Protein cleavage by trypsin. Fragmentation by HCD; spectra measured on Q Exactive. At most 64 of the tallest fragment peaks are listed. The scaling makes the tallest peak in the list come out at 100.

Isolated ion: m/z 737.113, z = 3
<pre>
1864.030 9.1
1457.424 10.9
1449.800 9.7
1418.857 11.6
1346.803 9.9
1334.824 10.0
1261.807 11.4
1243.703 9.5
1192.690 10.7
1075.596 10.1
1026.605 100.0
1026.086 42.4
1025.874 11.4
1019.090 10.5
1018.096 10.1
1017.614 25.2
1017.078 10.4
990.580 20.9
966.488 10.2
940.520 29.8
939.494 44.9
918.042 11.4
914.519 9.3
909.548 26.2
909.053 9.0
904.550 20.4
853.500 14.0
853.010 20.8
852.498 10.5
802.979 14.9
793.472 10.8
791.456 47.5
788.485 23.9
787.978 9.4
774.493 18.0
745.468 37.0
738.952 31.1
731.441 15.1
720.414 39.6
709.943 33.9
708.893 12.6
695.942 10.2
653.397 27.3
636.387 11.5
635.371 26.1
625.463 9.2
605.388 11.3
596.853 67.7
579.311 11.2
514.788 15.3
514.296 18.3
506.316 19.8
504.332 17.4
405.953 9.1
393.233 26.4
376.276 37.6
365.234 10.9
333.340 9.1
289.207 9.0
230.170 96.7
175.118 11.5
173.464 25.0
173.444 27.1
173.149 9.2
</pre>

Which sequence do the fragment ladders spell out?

The neutral mass calculated from the precursor m/z 737.113 and charge 3+ is 2208.317 Da.

Start at 19.018 (water plus a proton) and follow the y series from the C-terminus:
y1 376.276: +357.258 = K(+229.16)
y2 504.332: +128.056 = Q
y3 635.371: +131.039 = M
y? 791.456: +156.085 = a gap that fits R, or G + V (order open)
y? 904.550: +113.094 = L/I
y? 1017.614: +113.064 = L/I
Whole peptide (MH+) minus the last y ion: 1191.71 = an open gap

In the b series, reading runs from the N-terminus and begins at a proton (1.007):
b1 393.233: +392.226 = Y with the terminal +229.16
b2 506.316: +113.083 = L/I
b3 605.388: +99.072 = V
b4 720.414: +115.026 = D
b6 1192.690: +472.276 = a gap that fits D + K(+229.16) (order open)
b8 1418.857: +226.167 = possibly L/I + L/I

Partial sequence: [TMT6plex]-YLVD<gap 472.276>LL<gap 156.085>MQK[TMT6plex]. Each L may be isoleucine.

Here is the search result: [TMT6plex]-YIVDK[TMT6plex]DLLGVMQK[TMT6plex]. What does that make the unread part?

- K[TMT6plex]D: calculated 472.285, observed 472.276
- GV: calculated 156.090, observed 156.085
Its calculated mass is 2208.316 Da, and the precursor gives 2208.317.

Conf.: high
Ion assignments: 376.276 = y1, 504.332 = y2, 635.371 = y3, 791.456 = y5, 904.550 = y6, 1017.614 = y7, 745.468 = y9(2+), 802.979 = y10(2+), 852.498 = y11(2+), 909.053 = y12(2+), 393.233 = b1, 506.316 = b2, 605.388 = b3, 720.414 = b4, 1192.690 = b6, 596.853 = b6(2+), 653.397 = b7(2+), 1418.857 = b8, 709.943 = b8(2+), 787.978 = b10(2+), 853.500 = b11(2+), 365.234 = a1, 731.441 = parent-NH3(3+), 230.170 = intact tag